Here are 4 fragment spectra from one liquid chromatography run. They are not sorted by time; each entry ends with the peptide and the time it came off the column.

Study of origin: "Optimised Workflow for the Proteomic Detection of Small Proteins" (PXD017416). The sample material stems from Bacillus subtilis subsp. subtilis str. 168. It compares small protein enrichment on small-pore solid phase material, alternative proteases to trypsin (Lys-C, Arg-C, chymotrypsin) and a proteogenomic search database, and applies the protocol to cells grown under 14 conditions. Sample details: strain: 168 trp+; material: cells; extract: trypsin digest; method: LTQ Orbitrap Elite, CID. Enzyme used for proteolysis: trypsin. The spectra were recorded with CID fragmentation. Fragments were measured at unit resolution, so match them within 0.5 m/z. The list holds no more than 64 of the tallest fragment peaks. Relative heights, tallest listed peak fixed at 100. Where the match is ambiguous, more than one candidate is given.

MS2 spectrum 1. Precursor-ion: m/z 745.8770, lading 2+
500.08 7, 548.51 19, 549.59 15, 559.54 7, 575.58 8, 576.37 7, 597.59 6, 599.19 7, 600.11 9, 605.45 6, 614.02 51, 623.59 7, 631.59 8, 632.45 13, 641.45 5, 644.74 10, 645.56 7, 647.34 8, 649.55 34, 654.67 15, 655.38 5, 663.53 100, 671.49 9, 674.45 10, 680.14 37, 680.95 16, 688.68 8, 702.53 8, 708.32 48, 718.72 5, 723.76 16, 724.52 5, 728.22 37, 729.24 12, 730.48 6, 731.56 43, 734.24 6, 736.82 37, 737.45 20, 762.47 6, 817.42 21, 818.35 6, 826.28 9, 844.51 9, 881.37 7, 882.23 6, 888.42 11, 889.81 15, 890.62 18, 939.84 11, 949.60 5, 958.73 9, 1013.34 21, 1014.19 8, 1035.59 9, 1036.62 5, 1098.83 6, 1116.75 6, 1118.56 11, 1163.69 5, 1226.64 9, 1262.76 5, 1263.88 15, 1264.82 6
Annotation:
663.53	b12++
614.02	b11++
731.56	b7
736.82	prec-H2O++
817.42	y7
548.51	b10++
888.42	y8
674.45	b6
1035.59	y9
1226.64	b11
844.51	b8
647.34	y5
818.35	y7 isotope
1262.76	y11
1163.69	y10
1036.62	y9 isotope
Peptide matches: {"VEVQFAGLNHMVF": "99%"}
Retention time: 120.0 min

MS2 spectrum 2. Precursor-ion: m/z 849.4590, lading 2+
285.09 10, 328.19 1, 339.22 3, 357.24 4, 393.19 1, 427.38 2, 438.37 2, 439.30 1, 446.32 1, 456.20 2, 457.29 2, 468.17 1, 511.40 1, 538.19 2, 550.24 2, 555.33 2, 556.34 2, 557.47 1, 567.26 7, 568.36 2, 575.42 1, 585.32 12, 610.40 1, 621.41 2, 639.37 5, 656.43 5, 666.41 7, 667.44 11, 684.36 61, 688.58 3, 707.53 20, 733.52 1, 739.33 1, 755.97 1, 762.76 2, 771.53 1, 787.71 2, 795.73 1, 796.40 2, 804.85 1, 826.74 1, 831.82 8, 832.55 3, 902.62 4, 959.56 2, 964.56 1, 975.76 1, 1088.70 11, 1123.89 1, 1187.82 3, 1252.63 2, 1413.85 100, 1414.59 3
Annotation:
1413.85	y12
707.53	y12++
585.32	y10-H2O++
1088.70	y9
285.09	b2
902.62	y8
1187.82	y10
688.58	y6
575.42	y5
Peptide matches: {"(cam)-VQPEVWDVLESVIK": "85%", "something unlisted": "15%"}
Retention time: 150.6 min

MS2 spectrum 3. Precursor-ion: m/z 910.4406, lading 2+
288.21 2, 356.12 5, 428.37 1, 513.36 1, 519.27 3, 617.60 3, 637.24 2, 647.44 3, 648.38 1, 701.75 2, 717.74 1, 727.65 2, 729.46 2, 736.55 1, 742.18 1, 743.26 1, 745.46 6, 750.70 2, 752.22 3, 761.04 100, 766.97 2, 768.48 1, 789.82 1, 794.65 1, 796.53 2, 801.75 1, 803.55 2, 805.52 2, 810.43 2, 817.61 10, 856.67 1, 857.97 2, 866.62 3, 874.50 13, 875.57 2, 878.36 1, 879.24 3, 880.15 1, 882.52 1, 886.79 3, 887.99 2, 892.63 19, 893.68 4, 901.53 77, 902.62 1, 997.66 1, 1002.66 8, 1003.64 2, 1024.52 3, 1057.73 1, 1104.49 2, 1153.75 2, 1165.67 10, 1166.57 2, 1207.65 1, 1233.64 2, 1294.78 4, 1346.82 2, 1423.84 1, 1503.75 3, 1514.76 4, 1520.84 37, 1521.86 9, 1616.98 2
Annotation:
761.04	y12++
901.53	prec-H2O++
1520.84	y12
874.50	y7
817.61	y13++
1165.67	y9
1521.86	y12 isotope
1002.66	y8
745.46	y6
1294.78	y10
1514.76	b12-H2O
1503.75	y12-NH3
617.60	y5
1166.57	y9 isotope
1003.64	y8 isotope
875.57	y7 isotope
Peptide matches: {"(cam)-EIPEEYKEQAEELR": "85%", "something unlisted": "15%"}
Retention time: 68.6 min

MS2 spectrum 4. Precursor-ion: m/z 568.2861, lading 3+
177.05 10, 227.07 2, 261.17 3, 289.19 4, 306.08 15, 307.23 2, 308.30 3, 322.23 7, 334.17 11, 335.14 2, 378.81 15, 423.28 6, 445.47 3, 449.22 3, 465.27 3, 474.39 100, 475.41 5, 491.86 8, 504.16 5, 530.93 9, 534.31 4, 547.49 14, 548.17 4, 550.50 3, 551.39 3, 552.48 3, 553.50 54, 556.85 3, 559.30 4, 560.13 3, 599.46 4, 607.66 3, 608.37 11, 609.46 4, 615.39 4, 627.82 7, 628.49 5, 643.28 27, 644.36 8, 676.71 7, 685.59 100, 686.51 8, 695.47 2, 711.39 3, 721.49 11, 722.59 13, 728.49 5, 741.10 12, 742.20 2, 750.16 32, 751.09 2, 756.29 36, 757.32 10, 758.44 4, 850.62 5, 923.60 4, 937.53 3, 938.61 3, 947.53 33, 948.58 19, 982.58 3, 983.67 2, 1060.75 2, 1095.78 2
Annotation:
474.39	y8++
685.59	y12++
756.29	b6
947.53	y8
750.16	y13++
643.28	b5
948.58	y8 isotope
378.81	b6++
306.08	a2
722.59	b12++
741.10	y13-H2O++
334.17	b2
608.37	y5
721.49	y6
757.32	b6 isotope
177.05	a1
530.93	y9++
491.86	b8++
644.36	b5 isotope
322.23	b5++
627.82	y11++
850.62	y7
609.46	y5 isotope
599.46	y10++
982.58	b8
449.22	b3
1060.75	y9
983.67	b8 isotope
Peptide matches: {"(cam)-FEDGHLPEIYNAIK": "85%", "something unlisted": "15%"}
Retention time: 103.9 min